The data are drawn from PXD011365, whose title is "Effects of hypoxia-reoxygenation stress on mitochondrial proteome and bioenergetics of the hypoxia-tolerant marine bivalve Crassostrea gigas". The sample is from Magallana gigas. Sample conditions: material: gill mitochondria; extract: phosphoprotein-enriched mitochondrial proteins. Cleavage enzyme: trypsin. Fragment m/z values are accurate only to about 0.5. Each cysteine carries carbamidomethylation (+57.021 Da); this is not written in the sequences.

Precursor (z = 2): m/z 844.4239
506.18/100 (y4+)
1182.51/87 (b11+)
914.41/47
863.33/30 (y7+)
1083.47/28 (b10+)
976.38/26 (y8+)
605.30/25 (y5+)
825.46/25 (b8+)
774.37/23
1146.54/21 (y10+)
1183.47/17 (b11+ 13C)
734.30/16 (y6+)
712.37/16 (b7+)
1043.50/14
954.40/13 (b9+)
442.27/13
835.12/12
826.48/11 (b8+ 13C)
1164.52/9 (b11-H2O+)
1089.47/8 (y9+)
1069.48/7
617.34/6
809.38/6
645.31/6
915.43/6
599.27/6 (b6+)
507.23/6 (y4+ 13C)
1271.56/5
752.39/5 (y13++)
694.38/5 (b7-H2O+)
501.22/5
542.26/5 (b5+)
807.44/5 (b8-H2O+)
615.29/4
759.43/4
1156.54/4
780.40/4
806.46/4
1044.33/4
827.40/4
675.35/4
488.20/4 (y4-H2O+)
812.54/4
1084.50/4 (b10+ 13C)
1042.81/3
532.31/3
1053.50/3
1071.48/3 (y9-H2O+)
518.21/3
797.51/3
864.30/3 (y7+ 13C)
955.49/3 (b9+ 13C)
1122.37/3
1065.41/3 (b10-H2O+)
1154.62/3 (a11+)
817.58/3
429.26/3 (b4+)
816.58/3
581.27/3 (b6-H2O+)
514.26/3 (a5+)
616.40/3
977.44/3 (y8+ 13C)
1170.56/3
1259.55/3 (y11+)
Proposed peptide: AIEDLGLLEEVPM(ox)DK [0.99]
Modifications: oxidation on M13
Molecular formula: C73H122N16O27S
Calculated monoisotopic mass: 1686.8386 Da
Precursor error: -3.2 ppm
Share of listed intensity explained: 70%
Bonds covered: 9 of 14
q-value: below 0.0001
From protein: Alpha-aminoadipic semialdehyde synthase, mitochondrial (CGI_10022642, K1Q1Q9)
Protein's organism: Magallana gigas
Order taken from the database: A1-I2, E3-D4, P12-K15